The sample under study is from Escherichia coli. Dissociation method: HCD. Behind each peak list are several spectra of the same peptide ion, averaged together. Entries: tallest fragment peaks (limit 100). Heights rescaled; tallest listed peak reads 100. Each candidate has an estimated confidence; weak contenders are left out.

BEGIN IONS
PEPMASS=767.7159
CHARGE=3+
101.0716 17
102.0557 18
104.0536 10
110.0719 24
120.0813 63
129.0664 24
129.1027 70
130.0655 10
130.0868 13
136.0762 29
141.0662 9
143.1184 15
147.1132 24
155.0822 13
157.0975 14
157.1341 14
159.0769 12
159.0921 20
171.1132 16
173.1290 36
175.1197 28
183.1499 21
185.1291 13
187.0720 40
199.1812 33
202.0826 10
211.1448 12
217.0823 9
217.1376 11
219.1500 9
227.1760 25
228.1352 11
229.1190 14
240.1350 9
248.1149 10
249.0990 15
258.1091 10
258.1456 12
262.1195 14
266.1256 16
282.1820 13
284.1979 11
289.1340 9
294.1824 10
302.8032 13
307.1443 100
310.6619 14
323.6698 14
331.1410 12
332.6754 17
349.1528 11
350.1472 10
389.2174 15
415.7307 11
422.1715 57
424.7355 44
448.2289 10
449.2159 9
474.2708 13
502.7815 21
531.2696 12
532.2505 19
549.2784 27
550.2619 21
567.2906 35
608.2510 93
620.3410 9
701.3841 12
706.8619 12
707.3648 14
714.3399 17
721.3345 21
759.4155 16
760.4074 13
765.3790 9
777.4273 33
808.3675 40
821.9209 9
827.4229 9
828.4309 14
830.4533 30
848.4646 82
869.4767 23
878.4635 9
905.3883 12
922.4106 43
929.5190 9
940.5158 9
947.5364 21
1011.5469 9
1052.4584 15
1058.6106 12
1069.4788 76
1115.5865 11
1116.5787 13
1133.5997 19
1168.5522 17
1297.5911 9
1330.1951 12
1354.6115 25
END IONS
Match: QHTVTPIAVGEVFNSIWDC(cam)K (confidence 99%)
Mods: carbamidomethylation on C19
Matched intensity: 75%
Bond coverage: 16 of 19
Protein's organism: Escherichia coli
Order not shown by the fragments: Q1-H2, T3-T5
Annotated peaks: 101.0716 [a(1)] | 102.0557 [immonium E] | 110.0719 [immonium H] | 120.0813 [immonium F] | 129.1027 [y(1)-H2O] | 130.0868 [y(1)-NH3] | 143.1184 [int AV-CO] | 147.1132 [y(1)] | 157.0975 [int VG] | 157.1341 [int IA-CO] | 159.0769 [int GE-CO] | 159.0921 [immonium W] | 171.1132 [int AV] | 183.1499 [int PI-CO] | 185.1291 [int IA] | 187.0720 [int GE] | 202.0826 [int NS] | 211.1448 [int PI] | 228.1352 [int AVG] | 229.1190 [int EV] | 248.1149 [b(2)-H2O] | 249.0990 [b(2)-NH3] | 262.1195 [int FN] | 266.1256 [b(2)] | 282.1820 [int PIA] | 284.1979 [int IAV] | 289.1340 [y(2)-H2O] | 307.1443 [y(2)] | 323.6698 [b(6)-H2O++] | 331.1410 [int FNS-H2O] | 332.6754 [b(6)++] | 349.1528 [int FNS] | 350.1472 [b(3)-NH3] | 389.2174 [b(7)++] | 415.7307 [b(8)-H2O++] | 422.1715 [y(3)] | 424.7355 [b(8)++] | 448.2289 [b(4)-H2O] | 449.2159 [b(4)-NH3] | 474.2708 [b(9)++] | 502.7815 [b(10)++] | 549.2784 [b(5)-H2O] | 550.2619 [b(5)-NH3] | 567.2906 [b(5)] | 608.2510 [y(4)] | 721.3345 [y(5)] | 759.4155 [b(7)-H2O] | 760.4074 [b(7)-NH3] | 777.4273 [b(7)] | 808.3675 [y(6)] | 830.4533 [b(8)-H2O] | 848.4646 [b(8)] | 905.3883 [y(7)-NH3] | 922.4106 [y(7)] | 929.5190 [b(9)-H2O] | 947.5364 [b(9)] | 1052.4584 [y(8)-NH3] | 1069.4788 [y(8)] | 1115.5865 [b(11)-H2O] | 1116.5787 [b(11)-NH3] | 1133.5997 [b(11)] | 1168.5522 [y(9)] | 1297.5911 [y(10)] | 1354.6115 [y(11)]